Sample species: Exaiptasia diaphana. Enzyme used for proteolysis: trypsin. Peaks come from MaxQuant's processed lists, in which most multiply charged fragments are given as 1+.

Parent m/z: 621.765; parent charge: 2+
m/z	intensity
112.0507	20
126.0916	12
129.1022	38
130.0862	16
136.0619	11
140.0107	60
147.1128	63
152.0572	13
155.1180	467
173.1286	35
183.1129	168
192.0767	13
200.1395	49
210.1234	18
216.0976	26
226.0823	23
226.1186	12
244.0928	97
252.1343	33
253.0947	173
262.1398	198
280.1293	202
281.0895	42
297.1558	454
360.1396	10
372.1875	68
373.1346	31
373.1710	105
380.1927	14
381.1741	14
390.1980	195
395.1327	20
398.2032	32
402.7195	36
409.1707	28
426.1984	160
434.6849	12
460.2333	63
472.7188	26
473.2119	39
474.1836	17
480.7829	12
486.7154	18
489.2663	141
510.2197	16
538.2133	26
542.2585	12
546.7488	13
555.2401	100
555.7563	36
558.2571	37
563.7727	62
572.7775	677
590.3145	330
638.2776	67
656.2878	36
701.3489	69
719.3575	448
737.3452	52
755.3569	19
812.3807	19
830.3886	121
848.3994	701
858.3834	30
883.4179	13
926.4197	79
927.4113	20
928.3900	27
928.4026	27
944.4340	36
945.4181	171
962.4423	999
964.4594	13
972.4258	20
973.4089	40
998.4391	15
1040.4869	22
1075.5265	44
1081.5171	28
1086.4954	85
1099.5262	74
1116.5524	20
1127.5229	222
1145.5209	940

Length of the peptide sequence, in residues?
10 residues long.

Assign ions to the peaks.
129.1022 y1-18
130.0862 y1-17
140.0107 a1
147.1128 y1
183.1129 b2-98
216.0976 internal NE-28
226.0823 internal NE-18
244.0928 internal NE
253.0947 a2
262.1398 y2
281.0895 b2
297.1558 b3-98
360.1396 internal EET
372.1875 y3-18
373.1346 internal NEE
373.1710 y3-17
390.1980 y3
395.1327 b3
426.1984 b4-98
472.7188 y8-18^2
473.2119 y8-17^2
474.1836 internal NEET
489.2663 y4
555.2401 b5-98
572.7775 parent-98^2
590.3145 y5
656.2878 b6-98
701.3489 y6-18
719.3575 y6
755.3569 b7-98
830.3886 y7-18
848.3994 y7
883.4179 b8-98
944.4340 y8-18
945.4181 y8-17
962.4423 y8
998.4391 b9-98
1075.5265 y9

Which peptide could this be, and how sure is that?
S(ph)INEETVQDK (0.99)

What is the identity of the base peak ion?
The signal at m/z 962.4423 corresponds to y8, namely the last 8 residues (NEETVQDK), charge 1+.

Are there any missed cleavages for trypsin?
Zero.

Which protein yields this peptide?
F-actin-uncapping protein LRRC16A-like (A0A913XXH1), residues 1539 to 1548 (not unique: other genes encoding it, 4).

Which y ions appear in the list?
y1, y2, y3, y4, y5, y6, y7, y8 and y9.